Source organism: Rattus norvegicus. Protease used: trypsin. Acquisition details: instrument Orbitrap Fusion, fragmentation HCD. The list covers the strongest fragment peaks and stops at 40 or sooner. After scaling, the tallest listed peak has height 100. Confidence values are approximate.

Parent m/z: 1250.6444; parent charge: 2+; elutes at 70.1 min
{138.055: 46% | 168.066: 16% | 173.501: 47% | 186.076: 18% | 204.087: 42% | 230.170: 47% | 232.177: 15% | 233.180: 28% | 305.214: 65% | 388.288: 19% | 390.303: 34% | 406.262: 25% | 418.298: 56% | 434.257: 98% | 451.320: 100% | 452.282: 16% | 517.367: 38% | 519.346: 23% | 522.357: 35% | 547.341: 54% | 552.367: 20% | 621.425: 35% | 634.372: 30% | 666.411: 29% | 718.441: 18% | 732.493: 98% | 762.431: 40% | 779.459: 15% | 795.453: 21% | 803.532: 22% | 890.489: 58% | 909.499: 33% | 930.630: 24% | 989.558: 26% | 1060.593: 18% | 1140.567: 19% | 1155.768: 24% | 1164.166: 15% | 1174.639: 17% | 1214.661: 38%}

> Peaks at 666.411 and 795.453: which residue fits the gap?
Peak-to-peak difference 129.042; matches glutamate (E), residue mass 129.043.

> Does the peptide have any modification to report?
Yes, a TMTpro tag on the N-terminus and a TMTpro tag on K16.

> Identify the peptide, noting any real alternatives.
1. [TMTpro]-EISQQVANWTEDENTK[TMTpro] | firm, 99%

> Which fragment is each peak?
451.320 [y1], 434.257 [b1], 305.214 [tag ion], 890.489 [b5], 547.341 [b2], 762.431 [b4], 634.372 [b3], 666.411 [y3], 989.558 [b6], 406.262 [a1], 519.346 [a2], 795.453 [y4], 552.367 [y2], 1140.567 [y7], 1060.593 [b7], 1174.639 [b8]

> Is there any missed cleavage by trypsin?
No site was missed.